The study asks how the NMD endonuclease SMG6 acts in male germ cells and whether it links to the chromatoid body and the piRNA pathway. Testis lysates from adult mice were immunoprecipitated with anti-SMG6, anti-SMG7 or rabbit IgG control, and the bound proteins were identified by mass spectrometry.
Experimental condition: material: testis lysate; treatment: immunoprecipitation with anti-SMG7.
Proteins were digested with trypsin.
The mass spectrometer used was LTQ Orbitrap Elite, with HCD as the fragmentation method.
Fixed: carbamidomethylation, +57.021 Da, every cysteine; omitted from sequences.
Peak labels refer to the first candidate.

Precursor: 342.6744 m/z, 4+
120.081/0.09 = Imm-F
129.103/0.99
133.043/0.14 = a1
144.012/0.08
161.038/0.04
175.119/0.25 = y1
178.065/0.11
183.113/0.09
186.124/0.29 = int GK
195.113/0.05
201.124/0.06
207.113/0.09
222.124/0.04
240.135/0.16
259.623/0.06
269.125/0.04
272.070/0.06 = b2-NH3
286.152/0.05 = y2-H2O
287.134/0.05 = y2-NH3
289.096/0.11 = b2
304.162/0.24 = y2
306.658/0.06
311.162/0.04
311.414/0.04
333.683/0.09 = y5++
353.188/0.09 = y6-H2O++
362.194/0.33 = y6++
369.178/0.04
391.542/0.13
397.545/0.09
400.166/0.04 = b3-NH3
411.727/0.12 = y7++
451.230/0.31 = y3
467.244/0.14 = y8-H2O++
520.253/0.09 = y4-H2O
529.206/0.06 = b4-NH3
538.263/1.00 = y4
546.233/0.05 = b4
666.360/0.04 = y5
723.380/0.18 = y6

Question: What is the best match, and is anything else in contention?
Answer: CQKEVGKSFER
Estimated confidence: confident, 99%